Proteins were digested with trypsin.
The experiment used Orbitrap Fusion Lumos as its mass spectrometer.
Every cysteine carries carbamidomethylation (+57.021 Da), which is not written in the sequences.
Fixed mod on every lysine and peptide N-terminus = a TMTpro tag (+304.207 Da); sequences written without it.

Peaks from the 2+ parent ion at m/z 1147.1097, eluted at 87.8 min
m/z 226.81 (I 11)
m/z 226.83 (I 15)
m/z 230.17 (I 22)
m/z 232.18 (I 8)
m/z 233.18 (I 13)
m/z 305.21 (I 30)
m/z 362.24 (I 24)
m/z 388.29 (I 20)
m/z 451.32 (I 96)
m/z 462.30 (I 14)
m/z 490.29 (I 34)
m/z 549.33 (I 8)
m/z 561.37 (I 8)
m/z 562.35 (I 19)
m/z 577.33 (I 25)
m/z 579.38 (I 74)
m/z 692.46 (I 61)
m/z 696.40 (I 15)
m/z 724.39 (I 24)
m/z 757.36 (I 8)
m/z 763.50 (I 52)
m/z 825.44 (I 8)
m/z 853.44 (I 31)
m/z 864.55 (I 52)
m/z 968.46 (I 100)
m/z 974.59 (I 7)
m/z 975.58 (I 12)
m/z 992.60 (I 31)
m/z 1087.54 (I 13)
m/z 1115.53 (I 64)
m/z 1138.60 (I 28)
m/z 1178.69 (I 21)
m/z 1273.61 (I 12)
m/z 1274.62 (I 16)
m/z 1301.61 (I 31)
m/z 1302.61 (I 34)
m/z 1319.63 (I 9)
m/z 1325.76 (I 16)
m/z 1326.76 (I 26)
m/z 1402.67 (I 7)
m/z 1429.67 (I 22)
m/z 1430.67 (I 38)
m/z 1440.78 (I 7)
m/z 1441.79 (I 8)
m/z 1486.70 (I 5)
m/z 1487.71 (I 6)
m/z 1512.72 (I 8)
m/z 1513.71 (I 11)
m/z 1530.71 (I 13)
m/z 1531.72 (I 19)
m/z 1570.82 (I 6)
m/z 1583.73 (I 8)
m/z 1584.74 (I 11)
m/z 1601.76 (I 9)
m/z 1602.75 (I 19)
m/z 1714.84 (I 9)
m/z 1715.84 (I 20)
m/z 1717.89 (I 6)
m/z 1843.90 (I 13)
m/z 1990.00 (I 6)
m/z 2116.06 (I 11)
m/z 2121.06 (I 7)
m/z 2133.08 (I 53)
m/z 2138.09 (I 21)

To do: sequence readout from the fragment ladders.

Precursor m/z = 1147.1097, charge = 2+, neutral mass = 2292.205 Da.

y series (read from the C-terminus; start 19.018, water plus a proton):
y1 451.32: +432.30 = K(+304.21)
y2 579.38: +128.06 = Q
y3 692.46: +113.08 = L/I
y4 763.50: +71.04 = A
y5 864.55: +101.05 = T
y6 992.60: +128.05 = Q
y7 1178.69: +186.09 = W
y8 1325.76: +147.07 = F
y9 1440.78: +115.02 = D
The whole peptide (MH+) lies 852.43 above the last y ion, matching a gap, left open

The b ladder begins at 1.007 (a proton) and is read from the N-terminus:
b1 362.24: +361.23 = G with the terminal +304.21
b2 490.29: +128.05 = Q
b3 577.33: +87.04 = S
b4 724.39: +147.06 = F
b5 853.44: +129.05 = E
b6 968.46: +115.02 = D
b7 1115.53: +147.07 = F
b8 1301.61: +186.08 = W
b9 1429.67: +128.06 = Q
b10 1530.71: +101.04 = T
b11 1601.76: +71.05 = A
b12 1714.84: +113.08 = L/I
Mass difference, last b ion to MH+ minus H2O: 560.36 = a gap that fits K(+304.21) + Q (order open)

Matched to GQSFEDFWQTALQK, 2292.204 Da calc. The ladders do not distinguish L from I.

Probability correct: 0.99
Interpreted peaks: 305.21 intact tag, 362.24 b1, 451.32 y1, 462.30 a2, 490.29 b2, 549.33 a3, 561.37 y2-H2O, 562.35 y2-NH3, 577.33 b3, 579.38 y2, 692.46 y3, 696.40 a4, 724.39 b4, 763.50 y4, 825.44 a5, 853.44 b5, 864.55 y5, 968.46 b6, 974.59 y6-H2O, 975.58 y6-NH3, 992.60 y6, 1087.54 a7, 1115.53 b7, 1138.60 parent-NH3^2, 1178.69 y7, 1273.61 a8, 1274.62 a8+i, 1301.61 b8, 1302.61 b8+i, 1325.76 y8, 1326.76 y8+i, 1429.67 b9, 1430.67 b9+i, 1440.78 y9, 1441.79 y9+i, 1512.72 b10-H2O, 1513.71 b10-H2O+i, 1530.71 b10, 1531.72 b10+i, 1583.73 b11-H2O, 1584.74 b11-NH3, 1601.76 b11, 1714.84 b12